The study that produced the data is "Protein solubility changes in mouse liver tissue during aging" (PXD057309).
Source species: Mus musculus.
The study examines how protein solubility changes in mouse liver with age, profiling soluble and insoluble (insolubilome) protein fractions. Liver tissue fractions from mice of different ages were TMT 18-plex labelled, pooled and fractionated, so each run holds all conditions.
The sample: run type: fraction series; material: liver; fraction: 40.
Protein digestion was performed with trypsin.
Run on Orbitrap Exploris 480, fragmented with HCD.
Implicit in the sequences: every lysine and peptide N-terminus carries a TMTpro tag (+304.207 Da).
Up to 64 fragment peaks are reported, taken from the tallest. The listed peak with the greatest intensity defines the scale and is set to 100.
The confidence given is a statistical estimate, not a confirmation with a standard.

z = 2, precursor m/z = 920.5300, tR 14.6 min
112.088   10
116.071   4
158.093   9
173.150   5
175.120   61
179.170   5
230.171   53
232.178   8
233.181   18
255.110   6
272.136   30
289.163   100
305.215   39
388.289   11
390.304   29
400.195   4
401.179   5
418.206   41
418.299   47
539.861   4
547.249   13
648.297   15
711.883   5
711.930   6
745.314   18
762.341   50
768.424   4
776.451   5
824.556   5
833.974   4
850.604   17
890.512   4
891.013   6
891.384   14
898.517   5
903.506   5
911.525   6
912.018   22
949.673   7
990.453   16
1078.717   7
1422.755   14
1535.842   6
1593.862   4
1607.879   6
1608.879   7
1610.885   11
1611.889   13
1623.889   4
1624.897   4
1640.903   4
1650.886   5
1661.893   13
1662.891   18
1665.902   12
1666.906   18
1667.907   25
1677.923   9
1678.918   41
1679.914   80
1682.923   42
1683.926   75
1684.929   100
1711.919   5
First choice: IKVENTEENR 0.99
Formula: C66[13C]14H136N18[15N]4O26; Calculated monoisotopic mass: 1839.0347 Da; Precursor mass error: +5.8 ppm; Share of listed intensity explained: 48%; Backbone bonds with an ion: 9 of 9; Source protein: Fructose-bisphosphate aldolase B (Aldob, Q91Y97); Position in protein: 47-56; Precursor neutral mass: 1839.045 Da; Residues the ladder does not order: none
Ions assigned:
112.088 → imm(R-NH3)
158.093 → y1-NH3
175.120 → y1
272.136 → y2-NH3
289.163 → y2
305.215 → tag ion
390.304 → a1
400.195 → y3-H2O
401.179 → y3-NH3
418.206 → y3
418.299 → b1
547.249 → y4
648.297 → y5
711.883 → y9²⁺
711.930 → b7²⁺
745.314 → y6-NH3
762.341 → y6
776.451 → b8²⁺
850.604 → b2
891.384 → y7
911.525 → prec-H2O²⁺
912.018 → prec-NH3²⁺
949.673 → b3
990.453 → y8
1078.717 → b4
1422.755 → y9